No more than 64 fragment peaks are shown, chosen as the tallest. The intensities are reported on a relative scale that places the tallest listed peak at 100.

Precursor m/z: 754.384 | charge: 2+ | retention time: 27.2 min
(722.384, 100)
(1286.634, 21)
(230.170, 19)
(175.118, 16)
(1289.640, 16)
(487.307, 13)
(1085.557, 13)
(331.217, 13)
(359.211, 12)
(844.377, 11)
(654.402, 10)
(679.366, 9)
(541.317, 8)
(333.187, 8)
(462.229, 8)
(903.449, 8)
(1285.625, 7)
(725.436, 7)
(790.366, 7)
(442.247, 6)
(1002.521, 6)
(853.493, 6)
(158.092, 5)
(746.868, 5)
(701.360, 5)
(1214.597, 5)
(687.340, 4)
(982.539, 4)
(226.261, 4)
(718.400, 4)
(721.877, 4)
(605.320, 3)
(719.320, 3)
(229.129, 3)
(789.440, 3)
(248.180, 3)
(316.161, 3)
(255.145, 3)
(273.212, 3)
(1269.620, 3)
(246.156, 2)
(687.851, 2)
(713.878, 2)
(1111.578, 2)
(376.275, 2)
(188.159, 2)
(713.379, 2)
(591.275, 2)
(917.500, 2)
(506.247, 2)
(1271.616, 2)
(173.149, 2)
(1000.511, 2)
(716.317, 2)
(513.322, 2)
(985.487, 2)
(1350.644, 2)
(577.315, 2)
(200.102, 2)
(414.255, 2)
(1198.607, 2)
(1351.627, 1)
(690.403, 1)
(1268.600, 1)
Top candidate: [+229.1629]-EM[+15.9949]VLAQEESAR [99%]
Share of listed intensity explained: 67%; Precursor neutral mass: 1506.753 Da; Residues whose order the peaks leave open: none
Fragment annotation: 158.09 = y1-NH3 | 175.12 = y1 | 229.13 = y2-NH3 | 230.17 = tag ion | 246.16 = y2 | 316.16 = y3-NH3 | 331.22 = a1 | 333.19 = y3 | 359.21 = b1 | 442.25 = b2-CH4SO | 462.23 = y4 | 506.25 = b2 | 541.32 = b3-CH4SO | 577.32 = a3 | 591.28 = y5 | 605.32 = b3 | 654.40 = b4-CH4SO | 690.40 = a4 | 718.40 = b4 | 722.38 = precursor-CH4SO 2+ | 725.44 = b5-CH4SO | 789.44 = b5 | 790.37 = y7 | 853.49 = b6-CH4SO | 903.45 = y8 | 917.50 = b6 | 982.54 = b7-CH4SO | 985.49 = y9-NH3 | 1002.52 = y9 | 1085.56 = y10-CH4SO | 1111.58 = b8-CH4SO | 1198.61 = b9-CH4SO

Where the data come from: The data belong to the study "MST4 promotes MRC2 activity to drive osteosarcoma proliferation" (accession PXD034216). Sample from Homo sapiens. Sample details: strain: SaOS-2; material: osteosarcoma cells; tmt mix: MST4 overexpression and empty vector control, three replicates each. Enzymatic digestion was performed using trypsin. Instrument and fragmentation method: Orbitrap Fusion, HCD.